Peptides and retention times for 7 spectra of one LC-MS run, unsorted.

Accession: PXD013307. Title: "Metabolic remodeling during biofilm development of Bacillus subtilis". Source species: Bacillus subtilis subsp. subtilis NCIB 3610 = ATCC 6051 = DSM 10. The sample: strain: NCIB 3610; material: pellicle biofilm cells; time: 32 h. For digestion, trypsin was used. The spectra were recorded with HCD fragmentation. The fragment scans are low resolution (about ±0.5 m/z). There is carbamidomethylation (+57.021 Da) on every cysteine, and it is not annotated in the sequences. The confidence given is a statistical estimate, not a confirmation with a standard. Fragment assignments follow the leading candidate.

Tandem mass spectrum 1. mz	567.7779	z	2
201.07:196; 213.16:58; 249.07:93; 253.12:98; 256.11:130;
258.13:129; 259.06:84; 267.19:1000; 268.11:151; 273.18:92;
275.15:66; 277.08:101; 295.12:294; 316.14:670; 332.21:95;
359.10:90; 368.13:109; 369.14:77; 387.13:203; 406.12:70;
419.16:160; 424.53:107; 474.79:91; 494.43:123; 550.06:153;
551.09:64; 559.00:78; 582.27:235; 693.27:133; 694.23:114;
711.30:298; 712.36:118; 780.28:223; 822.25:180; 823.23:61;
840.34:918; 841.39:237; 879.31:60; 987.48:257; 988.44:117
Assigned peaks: 258.13 is y2-NH3; 267.19 is a2; 275.15 is y2; 277.08 is b2-H2O; 295.12 is b2; 332.21 is y3; 406.12 is b3-H2O; 419.16 is y4; 494.43 is y8^2+; 559.00 is prec-H2O^2+; 582.27 is y5; 711.30 is y6; 712.36 is y6 M+1; 840.34 is y7; 841.39 is y7 M+1; 987.48 is y8; 988.44 is b8
Shortlist:
#1 FFEEYSGKK, 0.99
Elution time: 24.0 minutes

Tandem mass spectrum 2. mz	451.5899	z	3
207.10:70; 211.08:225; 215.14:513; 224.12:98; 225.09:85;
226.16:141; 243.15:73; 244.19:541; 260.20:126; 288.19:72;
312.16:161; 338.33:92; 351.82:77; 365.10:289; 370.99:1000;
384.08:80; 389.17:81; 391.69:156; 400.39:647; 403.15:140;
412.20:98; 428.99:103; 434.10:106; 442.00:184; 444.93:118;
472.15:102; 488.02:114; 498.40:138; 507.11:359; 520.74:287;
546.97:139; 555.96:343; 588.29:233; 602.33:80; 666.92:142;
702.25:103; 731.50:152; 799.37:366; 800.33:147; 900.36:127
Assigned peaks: 215.14 is a2; 243.15 is b2; 312.16 is a3; 351.82 is y6^2+; 370.99 is y10^3+; 400.39 is y7^2+; 403.15 is y3; 412.20 is b8^2+; 498.40 is y9-H2O^2+; 507.11 is y9^2+; 546.97 is y10-H2O^2+; 555.96 is y10^2+; 588.29 is y5; 702.25 is y6; 799.37 is y7; 800.33 is y7 M+1; 900.36 is y8
Shortlist:
#1 ELPLTPNGKLDR, 0.99
Elution time: 31.9 minutes

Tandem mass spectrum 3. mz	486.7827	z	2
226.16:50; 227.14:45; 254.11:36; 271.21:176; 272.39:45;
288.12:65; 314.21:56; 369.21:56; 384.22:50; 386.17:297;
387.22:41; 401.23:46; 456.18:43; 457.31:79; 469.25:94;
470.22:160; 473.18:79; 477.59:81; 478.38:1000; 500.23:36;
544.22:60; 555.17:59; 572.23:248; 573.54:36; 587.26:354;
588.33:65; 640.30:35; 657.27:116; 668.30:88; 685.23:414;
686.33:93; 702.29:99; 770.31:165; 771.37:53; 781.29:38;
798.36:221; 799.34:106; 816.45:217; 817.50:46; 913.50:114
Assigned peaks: 254.11 is b2-NH3; 271.21 is b2 or y2-NH3; 288.12 is y2; 369.21 is b3-NH3; 384.22 is y3-NH3; 386.17 is b3; 387.22 is b3 M+1; 401.23 is y3; 456.18 is b4-NH3; 473.18 is b4; 477.59 is prec-H2O^2+; 500.23 is y4; 544.22 is a5; 555.17 is b5-NH3; 572.23 is b5; 587.26 is y5; 588.33 is y5 M+1; 657.27 is a6; 668.30 is b6-NH3; 685.23 is b6; 686.33 is b6 M+1; 702.29 is y6; 770.31 is a7; 781.29 is b7-NH3; 798.36 is b7; 799.34 is b7 M+1; 816.45 is y7; 817.50 is y7 M+1
Shortlist:
#1 RNDSVLLR, 0.99
Elution time: 22.8 minutes

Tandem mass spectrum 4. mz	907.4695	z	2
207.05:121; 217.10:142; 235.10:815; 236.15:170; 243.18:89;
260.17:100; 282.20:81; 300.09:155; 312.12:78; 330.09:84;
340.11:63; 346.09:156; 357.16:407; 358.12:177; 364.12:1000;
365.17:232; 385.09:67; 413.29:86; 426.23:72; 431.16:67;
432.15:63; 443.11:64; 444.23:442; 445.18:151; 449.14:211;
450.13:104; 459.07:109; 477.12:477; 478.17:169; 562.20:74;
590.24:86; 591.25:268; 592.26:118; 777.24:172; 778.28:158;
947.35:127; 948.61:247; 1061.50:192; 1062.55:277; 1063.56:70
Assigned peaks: 207.05 is a2; 217.10 is b2-H2O; 235.10 is b2; 243.18 is y2-NH3; 260.17 is y2; 340.11 is y3-NH3; 346.09 is b3-H2O; 357.16 is y3; 364.12 is b3; 365.17 is b3 M+1; 426.23 is y4-H2O; 444.23 is y4; 445.18 is y4 M+1; 449.14 is a4; 459.07 is b4-H2O; 477.12 is b4; 478.17 is b4 M+1; 562.20 is a5; 590.24 is b5; 591.25 is y5; 592.26 is y5 M+1; 777.24 is y6; 947.35 is y8; 1061.50 is y9
Shortlist:
#1 M(ox)SEIIYNGLWFSPLK, 0.90
Elution time: 59.7 minutes

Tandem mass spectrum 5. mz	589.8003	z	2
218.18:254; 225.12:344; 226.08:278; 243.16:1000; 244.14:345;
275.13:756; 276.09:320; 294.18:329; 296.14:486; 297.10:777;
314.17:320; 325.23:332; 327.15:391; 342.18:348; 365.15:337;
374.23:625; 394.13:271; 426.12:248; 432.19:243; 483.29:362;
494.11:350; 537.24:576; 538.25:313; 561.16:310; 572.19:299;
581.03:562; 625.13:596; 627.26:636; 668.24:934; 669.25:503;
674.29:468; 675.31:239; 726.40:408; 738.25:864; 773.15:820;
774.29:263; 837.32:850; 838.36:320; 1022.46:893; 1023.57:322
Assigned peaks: 243.16 is b3; 294.18 is y2; 342.18 is b4; 365.15 is y3; 494.11 is y4; 581.03 is prec-H2O^2+; 625.13 is y5; 738.25 is y6; 837.32 is y7; 838.36 is y7 M+1
Shortlist:
#1 ANGVVLMEAM(ox)K, 0.98
Elution time: 31.4 minutes

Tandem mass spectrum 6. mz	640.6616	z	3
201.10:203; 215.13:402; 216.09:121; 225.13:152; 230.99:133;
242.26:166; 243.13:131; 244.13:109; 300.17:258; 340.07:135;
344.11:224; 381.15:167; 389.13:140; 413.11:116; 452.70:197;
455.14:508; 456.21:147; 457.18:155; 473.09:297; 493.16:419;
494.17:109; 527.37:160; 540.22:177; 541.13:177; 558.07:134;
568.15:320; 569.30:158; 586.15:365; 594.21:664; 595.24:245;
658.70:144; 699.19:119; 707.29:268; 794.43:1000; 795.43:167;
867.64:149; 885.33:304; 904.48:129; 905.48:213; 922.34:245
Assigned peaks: 215.13 is a2; 225.13 is b2-H2O; 340.07 is b3-H2O; 389.13 is y3-NH3; 452.70 is y8-H2O^2+; 455.14 is b4-H2O; 456.21 is b4-H2O M+1; 473.09 is b4; 493.16 is y4; 494.17 is y4 M+1; 568.15 is b5-H2O; 569.30 is b5-H2O M+1; 586.15 is b5; 594.21 is y5; 595.24 is y5 M+1; 699.19 is b6; 707.29 is y6; 794.43 is y7; 795.43 is y7 M+1; 885.33 is b8; 922.34 is y8
Shortlist:
#1 EIDDILADLQSLTSQMK, 0.99
Elution time: 69.4 minutes

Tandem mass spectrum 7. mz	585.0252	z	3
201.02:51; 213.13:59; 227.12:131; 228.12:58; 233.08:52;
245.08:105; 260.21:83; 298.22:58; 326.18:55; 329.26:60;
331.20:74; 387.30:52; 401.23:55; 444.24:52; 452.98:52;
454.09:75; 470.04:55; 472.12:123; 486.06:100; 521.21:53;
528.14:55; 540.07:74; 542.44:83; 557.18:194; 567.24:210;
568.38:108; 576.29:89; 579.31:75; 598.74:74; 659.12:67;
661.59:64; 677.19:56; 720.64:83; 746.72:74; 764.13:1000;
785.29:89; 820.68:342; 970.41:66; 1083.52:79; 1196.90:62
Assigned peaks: 227.12 is b2; 260.21 is y2; 331.20 is y3; 387.30 is y7^2+; 401.23 is b4; 444.24 is y4; 557.18 is y5; 598.74 is b11^2+; 720.64 is y13^2+; 764.13 is y14^2+; 820.68 is y15^2+
Shortlist:
#1 ILSSNIRPVTDILALK, 0.99
Elution time: 50.8 minutes